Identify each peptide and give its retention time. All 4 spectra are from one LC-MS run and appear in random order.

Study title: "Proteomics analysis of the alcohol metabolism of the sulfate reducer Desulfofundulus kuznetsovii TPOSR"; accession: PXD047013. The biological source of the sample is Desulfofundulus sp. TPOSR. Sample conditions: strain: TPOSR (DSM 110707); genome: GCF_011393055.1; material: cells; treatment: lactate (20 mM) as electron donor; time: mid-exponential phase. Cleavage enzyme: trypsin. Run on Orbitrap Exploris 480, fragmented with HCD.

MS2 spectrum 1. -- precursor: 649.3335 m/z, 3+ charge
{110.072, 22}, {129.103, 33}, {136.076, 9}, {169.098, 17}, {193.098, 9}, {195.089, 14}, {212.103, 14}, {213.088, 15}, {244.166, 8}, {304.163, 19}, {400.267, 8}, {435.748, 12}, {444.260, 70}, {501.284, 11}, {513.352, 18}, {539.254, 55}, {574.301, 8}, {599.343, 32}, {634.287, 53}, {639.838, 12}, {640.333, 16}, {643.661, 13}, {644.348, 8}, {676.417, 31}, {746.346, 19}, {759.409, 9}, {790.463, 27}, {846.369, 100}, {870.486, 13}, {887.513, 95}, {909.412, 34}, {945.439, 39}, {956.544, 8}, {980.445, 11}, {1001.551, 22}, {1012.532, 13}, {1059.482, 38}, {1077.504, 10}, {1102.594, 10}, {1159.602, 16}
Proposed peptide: KGMTTDPDVNPNYIRPK
Conf.: very strong
Peak identities:
* 244.166 = y2
* 400.267 = y3
* 513.352 = y4
* 676.417 = y5
* 790.463 = y6
* 887.513 = y7
* 444.260 = y7++
* 1001.551 = y8
* 501.284 = y8++
* 634.287 = b6
* 846.369 = b8
* 945.439 = b9
* 1059.482 = b10
* 129.103 = y1-H2O
* 870.486 = y7-NH3
* 435.748 = y7-NH3++
* 169.098 = b2-NH3
* 643.661 = precursor-NH3+++
* 212.103 = NP internal
* 213.088 = DP internal
* 136.076 = immonium Y
Retention time: 16.7 min

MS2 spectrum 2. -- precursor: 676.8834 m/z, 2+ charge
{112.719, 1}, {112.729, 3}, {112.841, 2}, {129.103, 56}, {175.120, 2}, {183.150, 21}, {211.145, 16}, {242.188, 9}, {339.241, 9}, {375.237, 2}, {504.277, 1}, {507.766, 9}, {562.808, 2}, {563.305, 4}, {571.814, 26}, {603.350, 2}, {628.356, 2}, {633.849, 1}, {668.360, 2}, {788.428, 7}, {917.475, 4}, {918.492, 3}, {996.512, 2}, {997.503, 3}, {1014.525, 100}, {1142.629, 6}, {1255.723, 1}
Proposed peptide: PLKPEGQVELSR
Conf.: very strong
Peak identities:
* 175.120 = y1
* 375.237 = y3
* 504.277 = y4
* 603.350 = y5
* 788.428 = y7
* 917.475 = y8
* 1014.525 = y9
* 507.766 = y9++
* 1142.629 = y10
* 571.814 = y10++
* 628.356 = y11++
* 211.145 = b2
* 339.241 = b3
* 996.512 = y9-H2O
* 997.503 = y9-NH3
* 562.808 = y10-H2O++
* 563.305 = y10-NH3++
* 183.150 = a2
* 242.188 = LK internal
Retention time: 14.9 min

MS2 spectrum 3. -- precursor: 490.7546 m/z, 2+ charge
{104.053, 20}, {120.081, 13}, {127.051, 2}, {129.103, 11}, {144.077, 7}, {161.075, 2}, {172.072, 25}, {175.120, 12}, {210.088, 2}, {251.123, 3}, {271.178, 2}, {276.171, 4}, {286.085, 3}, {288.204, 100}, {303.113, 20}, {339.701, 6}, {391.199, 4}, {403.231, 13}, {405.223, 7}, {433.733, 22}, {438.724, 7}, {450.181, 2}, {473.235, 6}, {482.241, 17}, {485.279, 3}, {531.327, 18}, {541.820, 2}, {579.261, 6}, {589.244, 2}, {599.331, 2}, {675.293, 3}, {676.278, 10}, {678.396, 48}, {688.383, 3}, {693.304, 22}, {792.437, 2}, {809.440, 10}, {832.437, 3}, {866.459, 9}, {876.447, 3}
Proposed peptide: NGMFKDIR
Conf.: very strong
Peak identities:
* 175.120 = y1
* 288.204 = y2
* 403.231 = y3
* 531.327 = y4
* 678.396 = y5
* 339.701 = y5++
* 809.440 = y6
* 405.223 = y6++
* 866.459 = y7
* 433.733 = y7++
* 172.072 = b2
* 303.113 = b3
* 450.181 = b4
* 693.304 = b6
* 271.178 = y2-NH3
* 286.085 = b3-NH3
* 675.293 = b6-H2O
* 676.278 = b6-NH3
* 144.077 = a2
* 482.241 = precursor-NH3++
* 276.171 = FK internal
* 391.199 = FKD internal
* 104.053 = immonium M
* 120.081 = immonium F
Retention time: 20.5 min

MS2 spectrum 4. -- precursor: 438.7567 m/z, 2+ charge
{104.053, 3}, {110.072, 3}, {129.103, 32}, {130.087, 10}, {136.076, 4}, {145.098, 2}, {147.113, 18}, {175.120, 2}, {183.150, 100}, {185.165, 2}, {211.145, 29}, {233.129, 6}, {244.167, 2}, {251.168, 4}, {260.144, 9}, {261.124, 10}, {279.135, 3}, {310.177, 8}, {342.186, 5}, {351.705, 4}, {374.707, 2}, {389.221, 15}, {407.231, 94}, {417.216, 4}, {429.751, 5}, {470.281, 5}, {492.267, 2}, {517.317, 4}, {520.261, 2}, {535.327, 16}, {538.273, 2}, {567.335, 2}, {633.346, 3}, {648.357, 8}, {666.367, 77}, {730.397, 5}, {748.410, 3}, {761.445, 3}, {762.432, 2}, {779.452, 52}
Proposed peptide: PIMKPYK
Conf.: very strong
Peak identities:
* 147.113 = y1
* 310.177 = y2
* 407.231 = y3
* 535.327 = y4
* 666.367 = y5
* 779.452 = y6
* 211.145 = b2
* 342.186 = b3
* 470.281 = b4
* 567.335 = b5
* 730.397 = b6
* 129.103 = y1-H2O
* 130.087 = y1-NH3
* 389.221 = y3-H2O
* 517.317 = y4-H2O
* 762.432 = y6-NH3
* 183.150 = a2
* 429.751 = precursor-H2O++
* 233.129 = PY-CO internal
* 260.144 = MK internal
* 261.124 = PY internal
* 520.261 = MKPY internal
* 104.053 = immonium M
* 136.076 = immonium Y
Retention time: 17.3 min